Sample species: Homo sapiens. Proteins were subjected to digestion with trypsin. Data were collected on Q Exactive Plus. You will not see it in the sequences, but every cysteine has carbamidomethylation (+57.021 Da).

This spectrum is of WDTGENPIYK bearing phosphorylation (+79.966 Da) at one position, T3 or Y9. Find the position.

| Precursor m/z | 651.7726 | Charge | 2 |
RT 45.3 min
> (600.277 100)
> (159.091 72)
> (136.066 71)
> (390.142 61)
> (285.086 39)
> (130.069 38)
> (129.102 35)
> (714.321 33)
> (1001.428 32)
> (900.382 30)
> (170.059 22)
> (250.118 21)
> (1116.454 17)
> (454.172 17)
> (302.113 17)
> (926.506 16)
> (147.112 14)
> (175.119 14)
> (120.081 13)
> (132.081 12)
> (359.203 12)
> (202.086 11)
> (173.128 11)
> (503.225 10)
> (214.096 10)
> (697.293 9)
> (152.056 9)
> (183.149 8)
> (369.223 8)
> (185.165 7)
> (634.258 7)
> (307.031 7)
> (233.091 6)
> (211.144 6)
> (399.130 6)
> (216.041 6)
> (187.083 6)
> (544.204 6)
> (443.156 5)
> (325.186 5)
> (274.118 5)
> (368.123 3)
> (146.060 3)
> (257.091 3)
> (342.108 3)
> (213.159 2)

The modification is located at Y9, i.e. WDTGENPIY(ph)K. Y9 accounts for y2 at 390.142, y4 at 600.277 and y5 at 714.321, which T3 cannot do.

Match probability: 0.99
Identified fragments: y1 at 147.112, y2 at 390.142, y3 at 503.225, y4 at 600.277, y5 at 714.321, y7 at 900.382, y8 at 1001.428, y9 at 1116.454, b2 at 302.113, y1-H2O at 129.102, y5-NH3 at 697.293, a2 at 274.118, internal-PI-CO at 183.149, internal-PI at 211.144, internal-NPI at 325.186, internal-PIY(ph) at 454.172, W immonium at 159.091, Y(ph) immonium at 216.041